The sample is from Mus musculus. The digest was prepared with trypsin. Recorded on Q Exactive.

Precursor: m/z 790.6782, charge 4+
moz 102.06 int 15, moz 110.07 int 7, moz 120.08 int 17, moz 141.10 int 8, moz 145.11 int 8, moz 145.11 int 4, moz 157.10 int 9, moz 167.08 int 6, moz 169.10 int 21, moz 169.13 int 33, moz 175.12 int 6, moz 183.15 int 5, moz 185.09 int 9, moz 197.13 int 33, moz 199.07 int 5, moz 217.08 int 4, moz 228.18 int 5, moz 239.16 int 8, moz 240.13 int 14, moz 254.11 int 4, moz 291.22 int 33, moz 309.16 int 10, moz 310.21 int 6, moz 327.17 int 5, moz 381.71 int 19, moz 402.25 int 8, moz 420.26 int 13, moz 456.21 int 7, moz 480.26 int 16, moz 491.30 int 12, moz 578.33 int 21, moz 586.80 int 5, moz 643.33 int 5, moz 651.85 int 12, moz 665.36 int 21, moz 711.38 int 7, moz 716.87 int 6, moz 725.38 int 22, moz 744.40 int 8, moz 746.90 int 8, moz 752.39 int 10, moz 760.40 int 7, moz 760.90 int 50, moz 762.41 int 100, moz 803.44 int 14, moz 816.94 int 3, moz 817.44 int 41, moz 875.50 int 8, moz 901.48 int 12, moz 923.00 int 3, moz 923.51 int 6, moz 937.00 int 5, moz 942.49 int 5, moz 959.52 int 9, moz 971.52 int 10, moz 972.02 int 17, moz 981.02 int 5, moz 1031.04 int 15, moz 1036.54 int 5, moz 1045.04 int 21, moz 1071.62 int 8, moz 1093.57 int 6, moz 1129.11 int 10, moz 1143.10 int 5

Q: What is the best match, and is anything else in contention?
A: [+144.1021]-RRGSGSVDETLFALPAASEPVIPSSAEK[+144.1021] 99%

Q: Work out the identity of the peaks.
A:
mz,ion
102.06,imm(E)
120.08,imm(F)
141.10,internal-PA-CO
145.11,cleaved tag
157.10,internal-PS-CO
167.08,internal-PS-H2O
169.10,internal-PA
169.13,internal-PV-CO
185.09,internal-PS
197.13,internal-PV
199.07,internal-SE-H2O
217.08,internal-SE
240.13,internal-PAA
291.22,y(1)
310.21,internal-PVI
327.17,internal-PAAS
381.71,y(6)^2
402.25,y(2)-H2O
420.26,y(2)
456.21,internal-PAASE
480.26,b(8)^2
491.30,y(3)
578.33,y(4)
586.80,b(10)-NH3^2
643.33,b(11)-NH3^2
651.85,b(11)^2
665.36,y(5)
716.87,b(12)-NH3^2
725.38,b(12)^2
744.40,y(6)-H2O
752.39,b(13)-NH3^2
760.90,b(13)^2
762.41,y(6)
817.44,b(14)^2
875.50,y(7)
901.48,b(16)^2
937.00,b(17)^2
942.49,b(8)-NH3
959.52,b(8)
971.52,b(18)-H2O^2
972.02,b(18)-NH3^2
1036.54,b(19)-NH3^2
1045.04,b(19)^2
1071.62,y(9)
1093.57,b(20)^2
1143.10,b(21)^2

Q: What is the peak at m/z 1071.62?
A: m/z 1071.62 is due to y(9), that is, the last 9 residues (PVIPSSAEK), charge 1+.

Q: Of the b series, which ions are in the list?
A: b8, b11, b12, b13, b14, b16, b17, b19, b20 and b21.